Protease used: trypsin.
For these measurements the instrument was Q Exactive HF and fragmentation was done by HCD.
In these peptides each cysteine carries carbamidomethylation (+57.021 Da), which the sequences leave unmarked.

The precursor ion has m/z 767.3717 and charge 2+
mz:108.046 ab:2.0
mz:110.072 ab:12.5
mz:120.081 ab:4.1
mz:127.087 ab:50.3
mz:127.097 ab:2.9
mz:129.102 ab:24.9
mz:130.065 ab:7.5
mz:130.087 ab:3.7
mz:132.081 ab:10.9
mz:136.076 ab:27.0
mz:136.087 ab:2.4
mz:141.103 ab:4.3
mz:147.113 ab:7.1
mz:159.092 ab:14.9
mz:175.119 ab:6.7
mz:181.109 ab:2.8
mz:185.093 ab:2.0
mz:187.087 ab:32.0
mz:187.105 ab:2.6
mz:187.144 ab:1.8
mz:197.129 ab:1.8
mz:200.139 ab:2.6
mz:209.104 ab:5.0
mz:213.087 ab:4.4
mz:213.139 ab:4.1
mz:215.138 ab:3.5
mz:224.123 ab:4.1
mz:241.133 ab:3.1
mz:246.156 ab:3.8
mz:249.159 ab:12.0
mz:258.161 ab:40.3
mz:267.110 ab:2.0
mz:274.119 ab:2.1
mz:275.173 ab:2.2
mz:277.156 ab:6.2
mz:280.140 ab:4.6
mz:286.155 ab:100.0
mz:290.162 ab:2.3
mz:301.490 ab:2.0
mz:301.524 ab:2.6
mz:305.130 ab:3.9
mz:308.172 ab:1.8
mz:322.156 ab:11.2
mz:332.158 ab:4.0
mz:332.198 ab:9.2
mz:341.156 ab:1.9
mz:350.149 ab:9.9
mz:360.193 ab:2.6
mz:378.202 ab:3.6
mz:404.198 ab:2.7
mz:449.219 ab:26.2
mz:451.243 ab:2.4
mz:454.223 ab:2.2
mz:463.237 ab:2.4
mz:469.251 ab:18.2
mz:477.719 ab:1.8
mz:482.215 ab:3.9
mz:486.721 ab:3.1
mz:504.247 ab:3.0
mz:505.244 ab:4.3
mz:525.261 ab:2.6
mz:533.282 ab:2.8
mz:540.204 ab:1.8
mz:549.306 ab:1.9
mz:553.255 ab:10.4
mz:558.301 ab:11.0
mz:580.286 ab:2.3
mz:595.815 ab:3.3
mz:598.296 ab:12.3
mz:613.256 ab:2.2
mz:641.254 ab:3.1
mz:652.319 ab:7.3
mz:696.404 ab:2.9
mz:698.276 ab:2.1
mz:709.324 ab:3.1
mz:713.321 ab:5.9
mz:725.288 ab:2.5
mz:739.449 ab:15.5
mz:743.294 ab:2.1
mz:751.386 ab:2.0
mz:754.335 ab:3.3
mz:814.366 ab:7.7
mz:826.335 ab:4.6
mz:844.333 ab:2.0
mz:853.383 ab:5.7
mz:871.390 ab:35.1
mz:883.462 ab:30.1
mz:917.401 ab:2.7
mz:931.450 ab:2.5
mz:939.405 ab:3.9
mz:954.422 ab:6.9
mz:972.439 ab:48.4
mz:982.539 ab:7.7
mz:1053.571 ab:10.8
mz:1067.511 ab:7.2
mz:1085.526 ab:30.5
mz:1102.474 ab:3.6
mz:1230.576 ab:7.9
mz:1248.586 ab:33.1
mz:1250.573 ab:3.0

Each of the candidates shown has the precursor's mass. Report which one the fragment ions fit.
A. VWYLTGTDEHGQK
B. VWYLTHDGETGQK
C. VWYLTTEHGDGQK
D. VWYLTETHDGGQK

Option A, VWYLTGTDEHGQK.

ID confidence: near certain
Fragment ions: 147.113 is y(1) +K, 275.173 is y(2) +Q, 469.251 is y(4) +HG, 598.296 is y(5) +E, 713.321 is y(6) +D, 814.366 is y(7) +T, 871.390 is y(8) +G, 972.439 is y(9) +T, 486.721 is y(9)²⁺, 1085.526 is y(10) +L, 1248.586 is y(11) +Y, 286.155 is b(2) +VW, 449.219 is b(3) +Y, 129.102 is y(1)-H2O, 130.087 is y(1)-NH3, 451.243 is y(4)-H2O, 580.286 is y(5)-H2O, 853.383 is y(8)-H2O, 954.422 is y(9)-H2O, 477.719 is y(9)-H2O²⁺, 1067.511 is y(10)-H2O, 1230.576 is y(11)-H2O, 709.324 is y(12)-NH3²⁺, 258.161 is a(2), 187.144 is internal-LT-CO, 197.129 is internal-LT-H2O, 215.138 is internal-LT, 249.159 is internal-YL-CO, 267.110 is internal-EH, 277.156 is internal-YL, 322.156 is internal-WY-CO, 350.149 is internal-WY, 360.193 is internal-YLT-H2O, 378.202 is internal-YLT, 463.237 is internal-WYL, 110.072 is imm. H, 136.076 is imm. Y, 159.092 is imm. W
Further peaks fit a co-eluting peptide: SWAHAVPLDGGPATR, 2+, precursor 767.89. Ions: 175.119 is y(1), 274.119 is b(2), 482.215 is b(4), 553.255 is b(5), 558.301 is y(6), 652.319 is b(6), 883.462 is y(9), 1053.571 is y(11)